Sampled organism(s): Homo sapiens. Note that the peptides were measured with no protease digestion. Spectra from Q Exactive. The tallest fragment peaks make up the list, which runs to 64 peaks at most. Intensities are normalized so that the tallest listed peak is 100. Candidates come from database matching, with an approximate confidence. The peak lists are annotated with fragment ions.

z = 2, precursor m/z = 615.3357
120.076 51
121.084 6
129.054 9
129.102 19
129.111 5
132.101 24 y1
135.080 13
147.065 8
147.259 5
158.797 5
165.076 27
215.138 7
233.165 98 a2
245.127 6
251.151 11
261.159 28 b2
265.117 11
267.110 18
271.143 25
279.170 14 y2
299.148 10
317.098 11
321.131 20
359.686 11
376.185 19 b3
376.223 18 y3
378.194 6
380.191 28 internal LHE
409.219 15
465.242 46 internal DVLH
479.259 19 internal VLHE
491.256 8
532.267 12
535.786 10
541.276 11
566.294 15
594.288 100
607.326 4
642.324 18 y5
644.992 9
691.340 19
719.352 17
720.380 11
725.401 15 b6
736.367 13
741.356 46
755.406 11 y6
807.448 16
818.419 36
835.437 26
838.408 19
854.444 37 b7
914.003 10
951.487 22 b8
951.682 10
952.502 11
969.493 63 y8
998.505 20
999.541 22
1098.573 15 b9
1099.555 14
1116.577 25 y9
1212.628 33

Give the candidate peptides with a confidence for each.
#1 LFDVLHEPFL, fairly high, 90%

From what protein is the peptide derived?
DNA excision repair protein ERCC-1 (ERCC1, P07992), residues 285 to 294.

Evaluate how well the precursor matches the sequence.
Computed m/z 615.3319, giving +6.2 ppm error.

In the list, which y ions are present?
y1, y2, y3, y5, y6, y8 and y9.